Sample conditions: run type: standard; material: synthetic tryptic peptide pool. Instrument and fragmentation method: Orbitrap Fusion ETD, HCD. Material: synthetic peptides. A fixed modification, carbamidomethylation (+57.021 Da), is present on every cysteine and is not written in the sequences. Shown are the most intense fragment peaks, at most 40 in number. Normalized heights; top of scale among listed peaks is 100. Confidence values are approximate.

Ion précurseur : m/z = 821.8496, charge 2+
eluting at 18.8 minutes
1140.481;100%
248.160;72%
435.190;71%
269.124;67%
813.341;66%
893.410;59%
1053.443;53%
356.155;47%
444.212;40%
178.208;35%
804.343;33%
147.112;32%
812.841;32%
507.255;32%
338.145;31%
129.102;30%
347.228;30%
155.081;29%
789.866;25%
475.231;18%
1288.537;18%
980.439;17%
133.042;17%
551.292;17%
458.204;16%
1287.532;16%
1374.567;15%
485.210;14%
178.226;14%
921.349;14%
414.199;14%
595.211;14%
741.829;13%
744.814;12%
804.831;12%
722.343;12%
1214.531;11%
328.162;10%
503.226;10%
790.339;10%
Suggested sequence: PGNSFSCGNSQCVTK
Conf.: confident, 99%
Modified residues: only the fixed ones
Formula: C65H103N21O25S2
Calculated mass: 1641.6875 Da
Share of listed intensity explained: 71%
Bonds covered: 11 of 14
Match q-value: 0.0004
Peptide ends: one end was not made by the enzyme
Residues the ladder does not order: P1-G2, G8-N9, S10-Q11
Fragment matches:
1140.481: y(10)
248.160: y(2)
269.124: b(3)
813.341: precursor-NH3 2+
893.410: y(8)
1053.443: y(9)
356.155: b(4)
147.112: y(1)
812.841: precursor-H2O 2+
507.255: y(4)
338.145: b(4)-H2O
129.102: y(1)-H2O
347.228: y(3)
155.081: b(2)
475.231: a(5)
1288.537: y(11) isotope
133.042: C(cam) immonium
1287.532: y(11)
1374.567: y(12)
485.210: b(5)-H2O
921.349: b(9)
744.814: y(13) 2+
722.343: y(6)
328.162: a(4)
503.226: b(5)